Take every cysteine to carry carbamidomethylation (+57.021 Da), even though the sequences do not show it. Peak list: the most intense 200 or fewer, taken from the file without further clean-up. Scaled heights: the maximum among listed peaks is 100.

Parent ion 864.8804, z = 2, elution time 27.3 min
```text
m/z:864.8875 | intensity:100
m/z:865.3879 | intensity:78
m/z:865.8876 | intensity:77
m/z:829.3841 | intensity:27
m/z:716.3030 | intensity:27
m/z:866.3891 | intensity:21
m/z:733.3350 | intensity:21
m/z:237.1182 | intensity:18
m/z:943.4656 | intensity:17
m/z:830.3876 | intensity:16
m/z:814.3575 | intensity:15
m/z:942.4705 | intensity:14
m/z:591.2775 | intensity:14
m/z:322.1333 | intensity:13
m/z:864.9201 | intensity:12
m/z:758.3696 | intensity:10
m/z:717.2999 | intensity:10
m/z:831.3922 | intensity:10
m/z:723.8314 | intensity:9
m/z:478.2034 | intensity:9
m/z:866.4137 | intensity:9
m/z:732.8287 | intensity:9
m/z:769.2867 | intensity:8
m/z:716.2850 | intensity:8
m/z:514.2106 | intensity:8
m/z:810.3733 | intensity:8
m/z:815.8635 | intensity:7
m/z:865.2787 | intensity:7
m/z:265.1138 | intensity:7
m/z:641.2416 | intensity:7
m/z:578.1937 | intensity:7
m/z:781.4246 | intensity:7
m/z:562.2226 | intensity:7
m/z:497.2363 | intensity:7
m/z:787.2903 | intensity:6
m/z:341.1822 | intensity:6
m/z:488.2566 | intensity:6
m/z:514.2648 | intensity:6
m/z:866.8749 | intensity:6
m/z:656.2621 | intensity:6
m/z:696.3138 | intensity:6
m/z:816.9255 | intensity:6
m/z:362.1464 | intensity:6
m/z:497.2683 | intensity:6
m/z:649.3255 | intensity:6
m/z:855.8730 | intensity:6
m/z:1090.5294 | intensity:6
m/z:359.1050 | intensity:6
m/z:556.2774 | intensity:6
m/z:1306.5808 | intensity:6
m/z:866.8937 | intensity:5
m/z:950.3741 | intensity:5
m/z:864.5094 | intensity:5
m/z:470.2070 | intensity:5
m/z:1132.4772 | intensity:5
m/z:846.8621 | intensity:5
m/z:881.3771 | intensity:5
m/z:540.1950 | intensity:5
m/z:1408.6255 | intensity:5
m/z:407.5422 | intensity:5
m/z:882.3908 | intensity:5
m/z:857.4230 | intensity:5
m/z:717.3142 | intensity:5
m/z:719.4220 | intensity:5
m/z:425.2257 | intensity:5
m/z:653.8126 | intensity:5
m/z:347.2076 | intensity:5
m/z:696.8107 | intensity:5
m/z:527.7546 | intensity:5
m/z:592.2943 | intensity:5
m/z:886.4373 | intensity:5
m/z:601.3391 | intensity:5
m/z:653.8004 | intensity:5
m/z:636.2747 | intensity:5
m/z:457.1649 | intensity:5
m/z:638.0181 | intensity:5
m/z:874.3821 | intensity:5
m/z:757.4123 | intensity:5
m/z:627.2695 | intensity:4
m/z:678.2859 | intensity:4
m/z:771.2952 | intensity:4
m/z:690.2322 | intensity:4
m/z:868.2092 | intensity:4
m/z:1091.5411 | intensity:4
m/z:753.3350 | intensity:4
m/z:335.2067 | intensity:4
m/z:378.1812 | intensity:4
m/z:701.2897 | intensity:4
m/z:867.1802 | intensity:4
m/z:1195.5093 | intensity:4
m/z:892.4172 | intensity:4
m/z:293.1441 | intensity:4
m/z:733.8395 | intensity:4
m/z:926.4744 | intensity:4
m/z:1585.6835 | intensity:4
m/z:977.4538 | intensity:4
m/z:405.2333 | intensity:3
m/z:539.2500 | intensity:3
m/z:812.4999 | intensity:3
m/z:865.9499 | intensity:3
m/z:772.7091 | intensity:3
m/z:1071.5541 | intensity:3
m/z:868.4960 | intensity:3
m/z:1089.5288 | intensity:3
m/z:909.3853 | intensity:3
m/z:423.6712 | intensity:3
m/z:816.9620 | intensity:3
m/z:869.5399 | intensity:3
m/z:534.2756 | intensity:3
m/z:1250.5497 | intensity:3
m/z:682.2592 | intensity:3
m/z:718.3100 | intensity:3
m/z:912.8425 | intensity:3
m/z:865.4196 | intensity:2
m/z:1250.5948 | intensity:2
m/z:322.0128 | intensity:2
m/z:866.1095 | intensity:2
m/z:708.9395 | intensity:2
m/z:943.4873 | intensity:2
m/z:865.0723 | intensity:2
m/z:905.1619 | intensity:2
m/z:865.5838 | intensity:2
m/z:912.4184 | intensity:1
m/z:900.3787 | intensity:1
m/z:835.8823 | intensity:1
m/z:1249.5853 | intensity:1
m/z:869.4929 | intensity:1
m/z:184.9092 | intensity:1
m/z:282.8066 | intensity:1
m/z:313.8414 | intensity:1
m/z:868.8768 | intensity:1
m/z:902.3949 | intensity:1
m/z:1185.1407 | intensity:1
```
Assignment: TYGTGCFLLCNTGHK
Match confidence: high
Calculated mass: 1727.7760 Da | Precursor error: -17.2 ppm | Explained intensity: 22% | Bond coverage: 9 of 14 | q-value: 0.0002 | Neutral mass: 1727.746 Da | Peptide ends: one end was not made by the enzyme | Residues whose order the peaks leave open: G5-C6, N11-K15
Identified fragments: 829.38 (y7), 716.30 (y6), 237.12 (a2), 830.39 (y7 isotope), 814.36 (y14 2+), 942.47 (y8), 322.13 (b3), 717.30 (y6 isotope), 831.39 (y7 2nd isotope), 478.20 (int GCFL), 732.83 (y13 2+), 769.29 (b7-H2O), 265.11 (b2), 787.29 (b7), 855.87 (prec-H2O 2+), 556.28 (y5), 1306.58 (y11), 653.80 (y11 2+), 539.25 (y5-NH3), 1089.53 (y9), 900.38 (b8)

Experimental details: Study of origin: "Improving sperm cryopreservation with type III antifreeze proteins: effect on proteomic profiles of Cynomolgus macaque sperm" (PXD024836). Experimental condition: organism: Macaca fascicularis; material: sperm. Protein cleavage by trypsin. Instrument = timsTOF Pro.